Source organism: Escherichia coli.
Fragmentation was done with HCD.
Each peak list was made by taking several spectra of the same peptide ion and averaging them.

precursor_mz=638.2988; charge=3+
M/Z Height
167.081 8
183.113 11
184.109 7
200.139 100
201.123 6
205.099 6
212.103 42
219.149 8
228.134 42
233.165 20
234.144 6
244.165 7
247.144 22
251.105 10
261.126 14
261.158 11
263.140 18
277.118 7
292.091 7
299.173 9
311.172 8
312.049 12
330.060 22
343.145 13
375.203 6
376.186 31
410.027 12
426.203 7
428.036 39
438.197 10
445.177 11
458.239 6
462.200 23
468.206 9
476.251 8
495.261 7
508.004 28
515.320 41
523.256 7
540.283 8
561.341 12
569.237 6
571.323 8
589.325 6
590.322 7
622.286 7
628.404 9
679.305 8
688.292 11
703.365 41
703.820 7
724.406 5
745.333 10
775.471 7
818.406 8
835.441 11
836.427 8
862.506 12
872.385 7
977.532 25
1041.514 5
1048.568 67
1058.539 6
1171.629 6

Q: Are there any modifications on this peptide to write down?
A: No reportable modification.

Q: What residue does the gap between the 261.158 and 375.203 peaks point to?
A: Gap: 114.045 | Match: asparagine (N) | Residue mass: 114.043

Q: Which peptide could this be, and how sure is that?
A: FLNTLYTMGPSPEPNMT
Match confidence: very strong, 99%

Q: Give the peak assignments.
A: 251.105 y2, 462.200 y4, 688.292 y6, 872.385 y8, 261.158 b2, 375.203 b3, 476.251 b4, 589.325 b5, 1041.514 b9, 445.177 y4-NH3, 458.239 b4-H2O, 571.323 b5-H2O, 835.441 b7-H2O, 836.427 b7-NH3, 233.165 a2, 561.341 a5

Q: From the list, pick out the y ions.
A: y2, y4, y6 and y8.